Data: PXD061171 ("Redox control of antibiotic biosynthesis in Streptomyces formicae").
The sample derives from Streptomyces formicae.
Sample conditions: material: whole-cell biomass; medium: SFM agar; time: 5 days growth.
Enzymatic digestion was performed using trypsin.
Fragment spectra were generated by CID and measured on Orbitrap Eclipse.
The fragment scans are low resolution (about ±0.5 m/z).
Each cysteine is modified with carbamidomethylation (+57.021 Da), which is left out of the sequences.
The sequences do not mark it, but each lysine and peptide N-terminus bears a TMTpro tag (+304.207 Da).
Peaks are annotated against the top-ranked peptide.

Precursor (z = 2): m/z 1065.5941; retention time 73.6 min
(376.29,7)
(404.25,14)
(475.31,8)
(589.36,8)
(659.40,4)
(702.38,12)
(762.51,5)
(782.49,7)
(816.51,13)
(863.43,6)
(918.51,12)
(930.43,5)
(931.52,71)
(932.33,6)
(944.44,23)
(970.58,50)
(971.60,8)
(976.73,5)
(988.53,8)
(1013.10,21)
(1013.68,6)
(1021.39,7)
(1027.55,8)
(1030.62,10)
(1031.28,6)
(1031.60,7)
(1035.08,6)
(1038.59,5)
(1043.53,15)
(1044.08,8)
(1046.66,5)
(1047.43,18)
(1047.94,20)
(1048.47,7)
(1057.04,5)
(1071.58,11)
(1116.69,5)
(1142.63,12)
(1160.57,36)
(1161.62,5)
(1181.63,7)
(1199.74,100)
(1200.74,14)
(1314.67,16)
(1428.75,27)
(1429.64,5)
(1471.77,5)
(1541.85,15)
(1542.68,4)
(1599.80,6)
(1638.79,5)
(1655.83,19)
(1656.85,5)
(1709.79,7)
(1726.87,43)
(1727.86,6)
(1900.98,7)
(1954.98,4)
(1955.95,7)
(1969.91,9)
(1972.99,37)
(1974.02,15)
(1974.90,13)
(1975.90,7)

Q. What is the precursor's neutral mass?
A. (m/z − 1.00728) × 2 = 2129.174 Da.

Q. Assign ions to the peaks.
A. {"659.40": "y6", "970.58": "y9 +PTL", "1071.58": "y10 +T", "1142.63": "y11 +A", "1199.74": "y12 +G", "1314.67": "y13 +D", "1428.75": "y14 +N", "1541.85": "y15 +L", "1655.83": "y16 +N", "1726.87": "y17 +A", "404.25": "b1 +V", "475.31": "b2 +A", "589.36": "b3 +N", "702.38": "b4 +L", "816.51": "b5 +N", "931.52": "b6 +D", "988.53": "b7 +G", "1160.57": "b9 +AT", "1471.77": "b12 +PTL", "1599.80": "b13 +Q", "1955.95": "b17", "1181.63": "y12-H2O", "762.51": "y15-H2O++", "1638.79": "y16-NH3", "1709.79": "y17-NH3", "376.29": "a1", "932.33": "b6 13C", "1161.62": "b9 13C", "1200.74": "y12 13C", "1429.64": "y14 13C", "1542.68": "y15 13C", "1656.85": "y16 13C", "1727.86": "y17 13C"}

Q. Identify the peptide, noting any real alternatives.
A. VANLNDGATPTLQTALAR (secure, 99%)

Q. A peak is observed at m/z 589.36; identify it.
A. The ion b3 accounts for m/z 589.36: the first 3 residues (VAN), charge 1+.

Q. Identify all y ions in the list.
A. y6, y9, y10, y11, y12, y13, y14, y15, y16 and y17.

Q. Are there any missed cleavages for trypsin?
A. None were missed.

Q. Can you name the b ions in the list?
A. b1, b2, b3, b4, b5, b6, b7, b9, b12, b13 and b17.